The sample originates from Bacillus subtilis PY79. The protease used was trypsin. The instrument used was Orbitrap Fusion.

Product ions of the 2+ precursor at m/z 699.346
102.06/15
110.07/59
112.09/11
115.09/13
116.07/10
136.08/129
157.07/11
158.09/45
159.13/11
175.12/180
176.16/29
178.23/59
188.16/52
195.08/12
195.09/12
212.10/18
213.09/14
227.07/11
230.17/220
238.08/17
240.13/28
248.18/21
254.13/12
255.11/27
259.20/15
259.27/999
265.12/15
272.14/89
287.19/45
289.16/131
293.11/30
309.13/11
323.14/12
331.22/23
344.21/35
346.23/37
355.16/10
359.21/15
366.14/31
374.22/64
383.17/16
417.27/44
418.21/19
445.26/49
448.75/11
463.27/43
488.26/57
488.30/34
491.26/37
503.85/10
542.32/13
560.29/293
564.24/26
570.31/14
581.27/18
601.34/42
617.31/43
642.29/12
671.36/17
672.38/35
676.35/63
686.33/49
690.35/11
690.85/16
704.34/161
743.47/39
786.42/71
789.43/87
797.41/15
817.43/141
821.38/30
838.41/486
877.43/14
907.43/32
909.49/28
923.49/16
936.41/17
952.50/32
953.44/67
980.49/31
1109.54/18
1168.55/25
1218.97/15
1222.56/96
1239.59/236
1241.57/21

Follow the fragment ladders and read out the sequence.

For precursor m/z 699.346 and charge 2+: neutral mass 1396.677 Da.

y ions read from the C-terminal end; the starting point is water plus a proton (19.018):
y1 175.12: +156.10 = R
y2 289.16: +114.04 = N
y3 418.21: +129.05 = E
y4 581.27: +163.06 = Y
y? 838.41: +257.14 = a gap consistent with R + T
y? 953.44: +115.03 = a gap consistent with D
From the last y ion to the intact peptide (MH+): 444.24 = a gap consistent with N + T, or Q + S, after taking off the terminal +229.16

b ions, from the N-terminus, starting at a proton (1.007):
b1 287.19: +286.18 = G with the terminal +229.16
b2 374.22: +87.03 = S
b3 445.26: +71.04 = A
b4 560.29: +115.03 = a gap consistent with D
b5 617.31: +57.02 = G
b6 704.34: +87.03 = S
b7 817.43: +113.09 = L/I
b8 980.49: +163.06 = Y
b9 1109.54: +129.05 = E
Spacing between the final b ion and MH+ minus water: 270.13 = a gap consistent with N + R

Putting the steps together: [TMT6plex]-GSA<115.03>GSLYENR. This is not a full sequence. Mass does not tell L from I, so L stands for either.

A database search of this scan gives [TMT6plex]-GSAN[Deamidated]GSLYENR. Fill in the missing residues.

Gap 115.03 -> N[Deamidated] (115.027)
Peptide mass: 1396.679 Da (calculated).

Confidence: 99%
Peak assignments:
E immonium	102.06
R-NH3 immonium	112.09
Y immonium	136.08
y1-NH3	158.09
y1	175.12
cleaved tag	230.17
a1	259.20
int. YE-CO	265.12
y2-NH3	272.14
b1	287.19
y2	289.16
int. YE	293.11
a2	346.23
b2	374.22
a3	417.27
y3	418.21
b3	445.26
b4	560.29
y4-NH3	564.24
y4	581.27
b5	617.31
y5-H2O	676.35
b6-H2O	686.33
b6	704.34
a7	789.43
b7	817.43
y7-NH3	821.38
y7	838.41
y8-NH3	936.41
a8	952.50
y8	953.44
b8	980.49
b9	1109.54